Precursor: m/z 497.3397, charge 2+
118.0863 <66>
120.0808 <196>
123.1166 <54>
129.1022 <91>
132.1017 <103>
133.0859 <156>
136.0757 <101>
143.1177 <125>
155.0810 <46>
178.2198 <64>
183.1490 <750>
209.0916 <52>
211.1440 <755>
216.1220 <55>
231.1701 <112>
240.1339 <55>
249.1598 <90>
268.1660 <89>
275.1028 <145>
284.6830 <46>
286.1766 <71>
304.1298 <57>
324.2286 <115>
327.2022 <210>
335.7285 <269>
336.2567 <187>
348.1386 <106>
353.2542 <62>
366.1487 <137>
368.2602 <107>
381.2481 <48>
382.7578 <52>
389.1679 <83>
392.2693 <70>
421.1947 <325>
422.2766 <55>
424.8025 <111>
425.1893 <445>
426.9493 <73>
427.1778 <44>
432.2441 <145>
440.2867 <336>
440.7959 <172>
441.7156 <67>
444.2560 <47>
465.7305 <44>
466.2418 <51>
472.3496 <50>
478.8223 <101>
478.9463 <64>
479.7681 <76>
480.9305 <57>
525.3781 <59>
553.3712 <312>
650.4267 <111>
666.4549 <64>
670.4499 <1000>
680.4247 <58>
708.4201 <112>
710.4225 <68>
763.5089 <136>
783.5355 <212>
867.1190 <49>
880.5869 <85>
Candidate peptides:
1) IPLPTKILV (99%)
Theoretical neutral mass: 992.6634 Da
Precursor error: +1.5 ppm
Matched intensity: 51%
Protein's organism: Homo sapiens
Stretches of unproven order: P4-T5
Peak annotations:
mz,ion
118.0863,y1
183.1490,a2
211.1440,b2
231.1701,y2
324.2286,b3
327.2022,int(PTK)
335.7285,y6++
392.2693,y7++
440.2867,int(LPTK)
440.7959,y8++
472.3496,y4
553.3712,int(PTKIL)
650.4267,b6
670.4499,y6
763.5089,b7
783.5355,y7
880.5869,y8

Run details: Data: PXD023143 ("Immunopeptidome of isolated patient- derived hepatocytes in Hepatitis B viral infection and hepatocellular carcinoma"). The sample analysed here came from Homo sapiens. Sample details: extract: HLA-I bound peptides (immunoprecipitation). Measurement was carried out with no protease digestion. Fragment spectra were generated by HCD and measured on Orbitrap Fusion Lumos.